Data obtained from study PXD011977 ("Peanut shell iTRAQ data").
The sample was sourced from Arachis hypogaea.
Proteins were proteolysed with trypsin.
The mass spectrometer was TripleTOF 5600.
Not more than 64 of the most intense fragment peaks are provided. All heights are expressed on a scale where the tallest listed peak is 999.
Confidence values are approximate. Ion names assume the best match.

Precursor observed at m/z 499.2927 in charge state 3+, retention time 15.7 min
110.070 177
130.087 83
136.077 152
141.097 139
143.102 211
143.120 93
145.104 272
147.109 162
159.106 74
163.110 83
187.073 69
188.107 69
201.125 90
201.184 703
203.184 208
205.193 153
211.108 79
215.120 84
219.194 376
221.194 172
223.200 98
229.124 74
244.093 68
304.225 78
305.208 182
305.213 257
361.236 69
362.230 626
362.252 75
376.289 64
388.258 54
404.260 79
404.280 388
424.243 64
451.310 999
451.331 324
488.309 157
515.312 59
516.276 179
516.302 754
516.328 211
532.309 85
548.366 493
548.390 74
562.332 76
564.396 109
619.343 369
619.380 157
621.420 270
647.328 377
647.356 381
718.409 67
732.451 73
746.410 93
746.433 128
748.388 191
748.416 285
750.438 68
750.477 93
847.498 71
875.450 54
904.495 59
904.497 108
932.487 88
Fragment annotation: 305.208 -> intact tag, 362.230 -> b1, 451.310 -> y1, 488.309 -> a3, 516.302 -> b3, 564.396 -> y2, 621.420 -> y3, 718.409 -> a5, 732.451 -> y4-H2O, 746.410 -> b5, 875.450 -> b6, 932.487 -> b7
Ranking: {"(itraq8)-GPGMVEGLK(itraq8)": "high"}
Mods: an iTRAQ 8-plex tag on the N-terminus and an iTRAQ 8-plex tag on K9
Molecular formula: C52[13C]14H114N16[15N]2O18S
Calculated monoisotopic mass: 1494.8690 Da
Precursor mass error: -8.5 ppm
Share of listed intensity explained: 29%
Bond coverage: 6 of 8
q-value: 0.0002
Protein: 3-deoxy-8-phosphooctulonate synthase (Ahy_A04g017877, A0A445DCB5)
Residues: 69-77
Precursor neutral mass: 1494.856 Da
Order not shown by the fragments: P2-G3, M4-V5